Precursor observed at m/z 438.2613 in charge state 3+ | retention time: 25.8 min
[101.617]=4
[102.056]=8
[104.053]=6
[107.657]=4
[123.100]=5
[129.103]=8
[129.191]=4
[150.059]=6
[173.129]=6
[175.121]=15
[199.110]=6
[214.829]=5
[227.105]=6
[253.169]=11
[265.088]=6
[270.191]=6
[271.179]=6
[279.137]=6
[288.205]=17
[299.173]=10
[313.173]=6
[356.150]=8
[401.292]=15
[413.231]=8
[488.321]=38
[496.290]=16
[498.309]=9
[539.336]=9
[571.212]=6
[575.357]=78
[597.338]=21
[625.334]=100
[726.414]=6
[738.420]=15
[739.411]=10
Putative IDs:
1. LRPEEISSIIR	99%
Modifications: none
Chemical formula: C57H101N17O18
Precursor error: +8.4 ppm
Share of listed intensity explained: 78%
Bond coverage: 8 of 10
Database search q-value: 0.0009
Order not fixed by the main ion series: L1-R2, P3-E4
Annotation: imm(E) at 102.056, y(1) at 175.121, int(PE-CO) at 199.110, int(PE) at 227.105, b(2)-NH3 at 253.169, b(2) at 270.191, y(2)-NH3 at 271.179, y(2) at 288.205, b(5)++ at 313.173, int(PEE) at 356.150, y(3) at 401.292, b(7)++ at 413.231, y(4) at 488.321, b(4) at 496.290, y(5) at 575.357, a(5) at 597.338, b(5) at 625.334, b(6) at 738.420

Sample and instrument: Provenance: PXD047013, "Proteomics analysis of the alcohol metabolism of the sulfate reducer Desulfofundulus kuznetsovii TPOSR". The sample originates from Desulfofundulus sp. TPOSR. Sample conditions: strain: TPOSR (DSM 110707); genome: GCF_011393055.1; material: cells; treatment: methanol (20 mM) as electron donor; time: mid-exponential phase. Digestion of the proteins employed trypsin. Spectra were acquired by HCD fragmentation; the instrument was Orbitrap Exploris 480.